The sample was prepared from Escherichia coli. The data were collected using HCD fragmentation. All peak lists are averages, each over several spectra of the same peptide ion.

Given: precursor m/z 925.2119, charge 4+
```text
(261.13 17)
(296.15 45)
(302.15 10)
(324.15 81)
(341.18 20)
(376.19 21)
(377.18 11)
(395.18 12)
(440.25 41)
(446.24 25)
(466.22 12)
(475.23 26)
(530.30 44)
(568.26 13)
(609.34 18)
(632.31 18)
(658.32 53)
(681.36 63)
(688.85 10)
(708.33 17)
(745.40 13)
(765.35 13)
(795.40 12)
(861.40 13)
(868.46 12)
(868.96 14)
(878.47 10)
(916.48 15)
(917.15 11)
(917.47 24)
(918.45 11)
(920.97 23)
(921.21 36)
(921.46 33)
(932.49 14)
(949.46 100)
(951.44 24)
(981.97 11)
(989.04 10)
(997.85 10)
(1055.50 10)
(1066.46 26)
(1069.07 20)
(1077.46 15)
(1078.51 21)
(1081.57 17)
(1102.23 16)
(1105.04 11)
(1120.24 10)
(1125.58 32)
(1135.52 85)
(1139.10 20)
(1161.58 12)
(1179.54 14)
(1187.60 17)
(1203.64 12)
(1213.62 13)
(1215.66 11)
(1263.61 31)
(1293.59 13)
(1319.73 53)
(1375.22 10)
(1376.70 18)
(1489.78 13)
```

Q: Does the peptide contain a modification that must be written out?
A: No, none to report.

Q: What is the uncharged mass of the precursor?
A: The value is 3696.818 Da, the product of (m/z − 1.00728) and 4.

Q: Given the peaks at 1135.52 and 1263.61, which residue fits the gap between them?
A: Observed 128.09, residue mass 128.09, matched to lysine (K).

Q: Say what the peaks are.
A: a2 = 296.15, b2 = 324.15, b3-H2O = 377.18, b3 = 395.18, y4 = 446.24, b4 = 466.22, y9++ = 475.23, y11++ = 568.26, y12++ = 632.31, y6 = 658.32, y13++ = 688.85, b6 = 708.33, y14++ = 745.40, b7 = 765.35, b15++ = 861.40, y16++ = 868.46, y16++ isotope = 868.96, y25+++ = 916.48, b24+++ = 917.15, b24+++ isotope = 917.47, p-NH3++++ = 920.97, p-NH3++++ isotope = 921.21, p-NH3++++ 2nd isotope = 921.46, y17++ = 932.49, y9 = 949.46, b17++ = 981.97, y18++ = 989.04, b18++ = 1055.50, b9 = 1066.46, y10 = 1078.51, y20++ = 1081.57, b19++ = 1105.04, y31+++ = 1125.58, y11 = 1135.52, y21++ = 1139.10, b20++ = 1161.58, b10 = 1179.54, y32+++ = 1187.60, y12 = 1263.61, b11 = 1293.59, b24++ = 1375.22, y13 = 1376.70, y14 = 1489.78

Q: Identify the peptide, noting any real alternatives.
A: HWAANQGWDLNKDGQIQFVLLKGEPGHPDAEAR
ID confidence: confident, 99%

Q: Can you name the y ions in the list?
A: y4, y6, y9, y10, y11, y12, y13, y14, y16, y17, y18, y20, y21, y25, y31 and y32.

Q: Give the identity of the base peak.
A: The identity of the m/z 949.46 peak is y9: the last 9 residues (PGHPDAEAR), charge 1+.

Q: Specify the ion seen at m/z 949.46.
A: m/z 949.46 is assigned as y9, that is, the last 9 residues (PGHPDAEAR), charge 1+.